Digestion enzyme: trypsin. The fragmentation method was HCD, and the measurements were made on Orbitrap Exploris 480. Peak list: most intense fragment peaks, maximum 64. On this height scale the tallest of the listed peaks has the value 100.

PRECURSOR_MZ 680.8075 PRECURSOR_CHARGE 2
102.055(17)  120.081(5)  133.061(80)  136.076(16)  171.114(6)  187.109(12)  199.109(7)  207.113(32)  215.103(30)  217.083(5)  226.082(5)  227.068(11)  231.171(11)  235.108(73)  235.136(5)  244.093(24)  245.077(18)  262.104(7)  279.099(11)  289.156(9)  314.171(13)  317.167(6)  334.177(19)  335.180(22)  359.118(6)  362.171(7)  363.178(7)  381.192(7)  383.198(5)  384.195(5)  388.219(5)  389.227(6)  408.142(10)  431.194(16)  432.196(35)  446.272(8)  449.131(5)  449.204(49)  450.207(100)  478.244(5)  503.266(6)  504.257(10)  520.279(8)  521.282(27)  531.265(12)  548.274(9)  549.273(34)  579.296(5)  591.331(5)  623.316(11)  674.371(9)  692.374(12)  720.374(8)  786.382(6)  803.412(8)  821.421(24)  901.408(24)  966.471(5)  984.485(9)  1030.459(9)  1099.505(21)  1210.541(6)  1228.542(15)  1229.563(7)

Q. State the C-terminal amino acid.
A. Residue: asparagine (N).

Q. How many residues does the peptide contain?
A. Length: 11 residues.

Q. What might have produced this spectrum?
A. TPPPWLEYDEN
Est. probability: 0.99

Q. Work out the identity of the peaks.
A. 102.055 -> E immonium, 133.061 -> y1, 136.076 -> Y immonium, 171.114 -> a2, 199.109 -> b2, 244.093 -> y2-H2O, 245.077 -> y2-NH3, 262.104 -> y2, 359.118 -> y3-H2O, 381.192 -> internal PPW, 408.142 -> internal EYD, 478.244 -> internal PPPW, 579.296 -> b5, 591.331 -> internal PPPWL, 623.316 -> internal PPWLE, 674.371 -> b6-H2O, 692.374 -> b6, 720.374 -> internal PPPWLE, 786.382 -> internal PPWLEY, 803.412 -> b7-H2O, 821.421 -> b7, 966.471 -> b8-H2O, 984.485 -> b8, 1099.505 -> b9, 1210.541 -> b10-H2O, 1228.542 -> b10

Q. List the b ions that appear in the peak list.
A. b2, b5, b6, b7, b8, b9 and b10.

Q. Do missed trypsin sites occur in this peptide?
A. No.